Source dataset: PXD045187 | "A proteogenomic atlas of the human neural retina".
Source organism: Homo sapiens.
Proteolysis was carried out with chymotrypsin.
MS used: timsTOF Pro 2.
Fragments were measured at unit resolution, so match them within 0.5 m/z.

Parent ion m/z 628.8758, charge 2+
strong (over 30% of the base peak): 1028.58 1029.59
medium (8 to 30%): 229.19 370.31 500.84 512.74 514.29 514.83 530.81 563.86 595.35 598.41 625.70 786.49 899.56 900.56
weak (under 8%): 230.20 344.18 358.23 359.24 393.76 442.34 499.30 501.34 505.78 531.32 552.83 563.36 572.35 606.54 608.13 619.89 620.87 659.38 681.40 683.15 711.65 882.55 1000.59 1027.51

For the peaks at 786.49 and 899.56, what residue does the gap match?
With a residue mass of 113.08, leucine or isoleucine (L/I) matches the gap of 113.07.

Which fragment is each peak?
229.19  y2
358.23  y3
572.35  y5
659.38  y6
370.31  b3
598.41  b5
786.49  b7
393.76  b7 2+
899.56  b8
1028.58  b9
514.83  b9 2+
563.36  b10 2+
499.30  y9-H2O 2+
882.55  b8-NH3
1000.59  a9
619.89  parent-H2O 2+
1029.59  b9 iso1

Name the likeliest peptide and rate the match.
1) KIKDLSTIEPL (secure, 99%)

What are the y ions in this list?
y2, y3, y5 and y6.

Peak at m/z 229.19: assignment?
m/z 229.19 = y2; the last 2 residues (PL), charge 1+.

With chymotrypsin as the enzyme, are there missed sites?
The number of missed sites is 1: after L5.

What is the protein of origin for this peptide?
Acidic leucine-rich nuclear phosphoprotein 32 family member A (ANP32A, P39687), residues 99 to 109 (other genes whose proteins hold it: 3).